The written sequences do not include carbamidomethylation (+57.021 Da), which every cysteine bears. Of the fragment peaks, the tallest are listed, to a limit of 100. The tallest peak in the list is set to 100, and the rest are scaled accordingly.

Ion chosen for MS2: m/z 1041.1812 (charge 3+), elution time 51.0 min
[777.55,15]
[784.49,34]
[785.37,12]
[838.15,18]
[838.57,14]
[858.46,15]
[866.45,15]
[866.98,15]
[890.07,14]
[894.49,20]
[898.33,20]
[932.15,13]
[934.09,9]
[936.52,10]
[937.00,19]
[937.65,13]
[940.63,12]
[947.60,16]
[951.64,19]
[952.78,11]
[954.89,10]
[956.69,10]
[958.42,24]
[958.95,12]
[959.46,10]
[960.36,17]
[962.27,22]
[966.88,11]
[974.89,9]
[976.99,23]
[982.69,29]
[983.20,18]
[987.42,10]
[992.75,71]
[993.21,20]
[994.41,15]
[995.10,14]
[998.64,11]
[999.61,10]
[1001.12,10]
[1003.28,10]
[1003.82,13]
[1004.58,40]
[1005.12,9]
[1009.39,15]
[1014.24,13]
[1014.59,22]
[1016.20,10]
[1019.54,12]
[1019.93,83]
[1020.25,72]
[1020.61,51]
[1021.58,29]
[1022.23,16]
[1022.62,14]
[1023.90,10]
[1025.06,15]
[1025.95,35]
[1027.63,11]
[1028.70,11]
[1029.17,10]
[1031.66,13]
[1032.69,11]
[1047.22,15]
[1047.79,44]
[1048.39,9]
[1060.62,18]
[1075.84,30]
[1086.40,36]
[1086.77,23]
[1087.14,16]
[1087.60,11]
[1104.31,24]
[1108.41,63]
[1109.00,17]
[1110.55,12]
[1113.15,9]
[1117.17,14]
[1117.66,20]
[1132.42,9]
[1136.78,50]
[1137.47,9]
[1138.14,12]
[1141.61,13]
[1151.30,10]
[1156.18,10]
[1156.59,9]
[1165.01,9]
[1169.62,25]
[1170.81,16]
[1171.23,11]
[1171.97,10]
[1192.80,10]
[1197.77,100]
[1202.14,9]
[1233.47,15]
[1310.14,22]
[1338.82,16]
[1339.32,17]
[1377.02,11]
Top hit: unknown
Observed mass: 3120.522 Da

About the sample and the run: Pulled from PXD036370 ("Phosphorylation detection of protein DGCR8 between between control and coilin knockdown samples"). The sample material stems from Homo sapiens. Experimental condition: material: DGCR8 protein gel band; genotype: coilin knockdown; extract: in-gel tryptic digest. Proteins were subjected to digestion with trypsin. Acquired on Orbitrap Fusion with CID. MS2 resolution: low (0.5 m/z tolerance).